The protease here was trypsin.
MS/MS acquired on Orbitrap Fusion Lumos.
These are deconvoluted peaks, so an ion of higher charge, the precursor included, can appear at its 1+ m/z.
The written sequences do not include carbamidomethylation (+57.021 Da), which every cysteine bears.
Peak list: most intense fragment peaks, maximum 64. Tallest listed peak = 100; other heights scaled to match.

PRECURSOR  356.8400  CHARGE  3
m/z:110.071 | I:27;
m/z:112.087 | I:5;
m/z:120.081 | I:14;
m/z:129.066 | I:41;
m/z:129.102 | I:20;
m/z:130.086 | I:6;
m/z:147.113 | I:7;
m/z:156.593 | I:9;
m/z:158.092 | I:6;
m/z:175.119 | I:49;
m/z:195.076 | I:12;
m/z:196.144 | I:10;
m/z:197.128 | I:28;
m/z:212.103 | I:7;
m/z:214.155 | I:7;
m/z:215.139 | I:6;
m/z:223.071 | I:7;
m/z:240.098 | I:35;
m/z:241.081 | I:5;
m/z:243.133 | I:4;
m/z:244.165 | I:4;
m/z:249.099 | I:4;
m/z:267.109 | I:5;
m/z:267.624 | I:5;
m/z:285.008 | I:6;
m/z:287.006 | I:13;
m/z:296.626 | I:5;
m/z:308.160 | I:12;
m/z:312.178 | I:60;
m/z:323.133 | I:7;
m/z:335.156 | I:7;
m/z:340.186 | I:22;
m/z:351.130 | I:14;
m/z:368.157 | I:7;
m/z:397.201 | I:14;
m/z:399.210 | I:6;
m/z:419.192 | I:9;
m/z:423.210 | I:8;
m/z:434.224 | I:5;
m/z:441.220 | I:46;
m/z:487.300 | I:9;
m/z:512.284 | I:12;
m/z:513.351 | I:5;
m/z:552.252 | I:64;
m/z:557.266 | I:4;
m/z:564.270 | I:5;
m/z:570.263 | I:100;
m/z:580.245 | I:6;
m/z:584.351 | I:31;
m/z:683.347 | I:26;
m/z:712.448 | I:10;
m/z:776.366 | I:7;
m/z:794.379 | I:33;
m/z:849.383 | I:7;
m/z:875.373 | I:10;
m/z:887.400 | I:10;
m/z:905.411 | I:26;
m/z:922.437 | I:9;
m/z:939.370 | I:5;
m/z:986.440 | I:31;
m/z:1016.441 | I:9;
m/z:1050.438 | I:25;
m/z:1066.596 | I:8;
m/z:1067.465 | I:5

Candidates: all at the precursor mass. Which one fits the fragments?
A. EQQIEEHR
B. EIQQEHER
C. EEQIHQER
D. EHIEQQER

EQQIEEHR, option A. Matched b and y fragment ions: 6 for A, 4 for B, 1 for C and 2 for D.

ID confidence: 0.99
Peak identities: y1 (175.119) | y2 (312.178) | y2++ (156.593) | y3 (441.220) | y4 (570.263) | y5 (683.347) | y1-NH3 (158.092) | y3-H2O (423.210) | y4-H2O (552.252) | y6-NH3 (794.379) | y6-H2O++ (397.201) | y7-NH3 (922.437) | b2-H2O (240.098) | b2-NH3 (241.081) | b3-H2O (368.157) | IE-CO internal (215.139) | IE internal (243.133) | EH-H2O internal (249.099) | EH internal (267.109) | imm. H (110.071) | imm. R-NH3 (112.087)